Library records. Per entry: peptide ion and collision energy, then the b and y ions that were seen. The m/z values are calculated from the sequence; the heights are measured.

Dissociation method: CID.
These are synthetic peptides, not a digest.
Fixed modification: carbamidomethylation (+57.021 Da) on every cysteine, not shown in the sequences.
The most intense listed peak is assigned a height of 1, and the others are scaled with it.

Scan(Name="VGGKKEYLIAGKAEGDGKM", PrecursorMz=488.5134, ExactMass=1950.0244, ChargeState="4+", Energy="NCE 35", Mz=[150.058, 157.097, 300.179, 335.175, 342.214, 354.155, 359.518, 381.711, 397.213, 415.584, 418.203, 438.253, 439.263, 446.713, 450.202, 451.567, 470.309, 482.232, 494.795, 501.284, 507.223, 530.313, 537.280, 538.774, 539.626, 558.824, 579.978, 595.316, 599.351, 601.332, 617.993, 622.872, 636.266, 658.390, 676.848, 707.303, 722.912, 741.369, 751.422, 762.414, 805.416, 808.936, 837.446, 875.499, 892.419, 963.456, 988.583], I=[0.04, 0.03, 0.02, 0.18, 0.01, 0.03, 0.10, 0.06, 0.02, 0.03, 0.04, 0.35, 0.08, 0.38, 0.07, 0.04, 0.06, 0.34, 0.11, 0.01, 0.14, 0.18, 0.03, 0.88, 0.48, 0.08, 0.03, 0.13, 0.28, 0.38, 1.00, 0.08, 0.05, 0.02, 0.04, 0.11, 0.03, 0.02, 0.02, 0.07, 0.03, 0.11, 0.10, 0.10, 0.03, 0.02, 0.02], annotation=["y1", "b2", "b6++", "y3", "b4", "y7++", "y11+++", "b7++", "y12+++", "b12+++", "y8++", "b8++", "b13+++", "y9++", "y4", "y13+++", "b5", "y10++", "b9++", "b15+++", "y5", "b10++", "y15+++", "y11++", "b16+++", "b11++", "y16+++", "y12++", "b6", "b18+++", "y18+++", "b12++", "y6", "b13++", "y13++", "y7", "b14++", "y14++", "b15++", "b7", "y15++", "b16++", "b17++", "b8", "y9", "y10", "b9"])

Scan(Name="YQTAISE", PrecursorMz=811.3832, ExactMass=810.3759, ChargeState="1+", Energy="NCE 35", Mz=[235.092, 292.129, 348.177, 393.177, 419.214, 464.214, 520.261, 577.298, 648.320, 664.330], I=[0.01, 0.16, 0.03, 0.06, 0.04, 0.21, 0.25, 1.00, 0.01, 0.34], annotation=["y2", "b2", "y3", "b3", "y4", "b4", "y5", "b5", "y6", "b6"])

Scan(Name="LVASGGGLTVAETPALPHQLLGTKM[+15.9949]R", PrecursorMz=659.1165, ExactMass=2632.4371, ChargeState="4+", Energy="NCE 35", Mz=[213.160, 284.197, 371.229, 428.250, 485.272, 493.282, 526.964, 550.306, 569.979, 593.658, 598.832, 608.318, 626.680, 690.893, 698.058, 717.065, 721.403, 736.072, 739.419, 755.079, 756.425, 771.437, 784.090, 789.943, 834.487, 840.792, 854.464, 855.493, 889.983, 926.531, 939.517, 990.041, 1055.573], I=[0.08, 0.03, 0.02, 0.03, 0.02, 0.20, 0.10, 0.02, 0.05, 0.11, 0.11, 0.03, 0.07, 0.05, 0.02, 0.02, 0.03, 0.07, 1.00, 0.15, 0.08, 0.02, 0.16, 0.26, 0.02, 0.02, 0.28, 0.18, 0.39, 0.03, 0.11, 0.10, 0.05], annotation=["b2", "b3", "b4", "b5", "b6", "y13+++", "y14+++", "y9++", "y15+++", "y16+++", "y10++", "y5", "y17+++", "y12++", "y19+++", "y20+++", "y6", "y21+++", "y13++", "y22+++", "b9", "b24+++", "y23+++", "y14++", "y7", "y25+++", "y15++", "b10", "y16++", "b11", "y17++", "y18++", "b12"])

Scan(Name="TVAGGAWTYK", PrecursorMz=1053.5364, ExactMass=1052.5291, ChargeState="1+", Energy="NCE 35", Mz=[310.176, 411.224, 457.241, 597.303, 643.320, 668.340, 725.362, 744.367, 782.383, 853.420, 907.431, 952.489], I=[0.04, 0.26, 0.04, 0.59, 0.10, 0.13, 0.15, 0.15, 0.55, 1.00, 0.13, 0.04], annotation=["y2", "y3", "b6", "y4", "b7", "y5", "y6", "b8", "y7", "y8", "b9", "y9"])